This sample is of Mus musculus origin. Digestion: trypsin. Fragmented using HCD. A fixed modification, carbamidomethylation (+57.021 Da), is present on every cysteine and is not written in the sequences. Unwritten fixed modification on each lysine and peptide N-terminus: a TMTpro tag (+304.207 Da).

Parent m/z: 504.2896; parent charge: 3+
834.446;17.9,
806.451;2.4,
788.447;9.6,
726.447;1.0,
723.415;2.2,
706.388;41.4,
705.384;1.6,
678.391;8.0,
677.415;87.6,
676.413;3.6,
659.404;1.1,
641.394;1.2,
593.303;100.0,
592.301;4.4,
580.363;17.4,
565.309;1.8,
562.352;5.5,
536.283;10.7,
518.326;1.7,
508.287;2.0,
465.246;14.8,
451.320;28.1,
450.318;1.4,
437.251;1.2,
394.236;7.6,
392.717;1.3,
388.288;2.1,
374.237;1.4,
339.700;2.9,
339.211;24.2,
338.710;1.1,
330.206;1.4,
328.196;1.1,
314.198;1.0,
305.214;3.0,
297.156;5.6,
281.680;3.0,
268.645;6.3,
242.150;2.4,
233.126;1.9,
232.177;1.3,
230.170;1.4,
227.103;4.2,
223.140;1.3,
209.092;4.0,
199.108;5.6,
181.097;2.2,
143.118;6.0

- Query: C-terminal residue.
  Lysine, symbol K.

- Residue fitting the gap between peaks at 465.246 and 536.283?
  Delta = 71.037; match: alanine (A) (residue mass 71.037).

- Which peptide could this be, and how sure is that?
  CAGIQPEK
Confidence: 0.99

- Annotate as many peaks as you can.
  internal PE-CO at 199.108; internal PE-H2O at 209.092; internal PE at 227.103; internal IQ at 242.150; y2-H2O 2+ at 281.680; whole tag at 305.214; y3-H2O 2+ at 330.206; y3 2+ at 339.211; y4-H2O 2+ at 394.236; a1 at 437.251; y1 at 451.320; b1 at 465.246; a2 at 508.287; b2 at 536.283; y2-H2O at 562.352; a3 at 565.309; y2 at 580.363; b3 at 593.303; y3-H2O at 659.404; y3 at 677.415; a4 at 678.391; b4 at 706.388; y4-NH3 at 788.447; a5 at 806.451; b5 at 834.446